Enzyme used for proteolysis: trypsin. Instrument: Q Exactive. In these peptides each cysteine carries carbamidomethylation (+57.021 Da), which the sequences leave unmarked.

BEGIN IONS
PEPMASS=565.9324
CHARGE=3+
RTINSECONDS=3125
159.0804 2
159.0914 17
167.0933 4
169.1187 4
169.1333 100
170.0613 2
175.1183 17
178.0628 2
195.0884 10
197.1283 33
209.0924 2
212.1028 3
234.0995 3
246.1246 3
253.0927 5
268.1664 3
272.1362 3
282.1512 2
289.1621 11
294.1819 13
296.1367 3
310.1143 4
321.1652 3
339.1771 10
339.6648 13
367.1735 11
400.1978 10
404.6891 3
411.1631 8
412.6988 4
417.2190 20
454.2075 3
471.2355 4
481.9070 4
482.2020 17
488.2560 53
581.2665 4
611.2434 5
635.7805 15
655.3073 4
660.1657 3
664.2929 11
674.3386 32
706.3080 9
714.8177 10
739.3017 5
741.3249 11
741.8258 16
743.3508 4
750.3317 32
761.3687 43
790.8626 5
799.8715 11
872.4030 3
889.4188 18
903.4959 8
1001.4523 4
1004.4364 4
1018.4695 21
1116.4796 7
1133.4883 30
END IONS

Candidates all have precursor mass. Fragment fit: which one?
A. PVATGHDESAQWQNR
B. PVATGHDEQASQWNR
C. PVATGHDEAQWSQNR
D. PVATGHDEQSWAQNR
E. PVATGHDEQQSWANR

The answer is PVATGHDEQSWAQNR, option D. In terms of matched b and y ions, the counts are 15 for A, 15 for B, 15 for C, 18 for D and 15 for E.

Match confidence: 0.99
Interpreted peaks:
a2 169.1333
y4 488.2560
y6 761.3687
b2 197.1283
y5 674.3386
y13++ 750.3317
y9 1133.4883
y8 1018.4695
y3 417.2190
y7 889.4188
y1 175.1183
immonium W 159.0914
y13-NH3++ 741.8258
y10++ 635.7805
b7++ 339.6648
y14++ 799.8715
y2 289.1621
y11++ 664.2929
y13-H2O++ 741.3249
int ATGH 367.1735
int GH 195.0884
y12++ 714.8177
y3-NH3 400.1978
y12-NH3++ 706.3080
int TGHD 411.1631
y9-NH3 1116.4796
y14-H2O++ 790.8626
int HD 253.0927
int GHD 310.1143
y8-NH3 1001.4523
b10-H2O 1004.4364
int GH-CO 167.0933
y6-H2O 743.3508
y4-NH3 471.2355
y7-NH3 872.4030
b3 268.1664
y2-NH3 272.1362
int TGH 296.1367
b6++ 282.1512